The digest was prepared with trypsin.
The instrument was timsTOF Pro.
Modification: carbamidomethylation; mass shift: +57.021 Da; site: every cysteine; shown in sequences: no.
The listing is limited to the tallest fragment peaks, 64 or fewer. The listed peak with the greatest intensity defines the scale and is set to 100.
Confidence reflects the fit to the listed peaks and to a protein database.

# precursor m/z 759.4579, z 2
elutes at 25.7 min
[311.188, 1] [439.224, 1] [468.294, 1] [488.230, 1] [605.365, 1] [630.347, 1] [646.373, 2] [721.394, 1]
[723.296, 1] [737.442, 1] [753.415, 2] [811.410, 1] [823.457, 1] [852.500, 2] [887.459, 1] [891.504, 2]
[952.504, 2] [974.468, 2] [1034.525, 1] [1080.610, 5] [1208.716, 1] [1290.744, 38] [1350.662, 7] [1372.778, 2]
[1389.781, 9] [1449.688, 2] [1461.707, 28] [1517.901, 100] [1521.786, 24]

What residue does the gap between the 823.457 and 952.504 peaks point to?
The residue mass of glutamate (E) is 129.043, which matches the gap of 129.047.

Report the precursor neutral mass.
1516.901 Da, i.e. (m/z − 1.00728) × 2.

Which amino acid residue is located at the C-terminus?
Lysine, i.e. K.

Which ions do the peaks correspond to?
y3 (439.22), y7 (823.46), y8 (952.50), y9 (1080.61), y11 (1290.74), y12 (1389.78), b11 (1208.72), y12-NH3 (1372.78), parent (1517.90)

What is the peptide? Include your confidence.
KVPLKEIATVEYK (confidence 99%)

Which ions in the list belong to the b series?
b11.

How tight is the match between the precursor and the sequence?
m/z calculated: 759.4505. Resulting error: +9.7 ppm.

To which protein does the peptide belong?
Cobalt-zinc-cadmium resistance protein CzcA (SAMN05444388_10749, A0A1M5QJB6), residues 791 to 803 (other genes whose proteins hold it: 1).

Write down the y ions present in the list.
y3, y7, y8, y9, y11 and y12.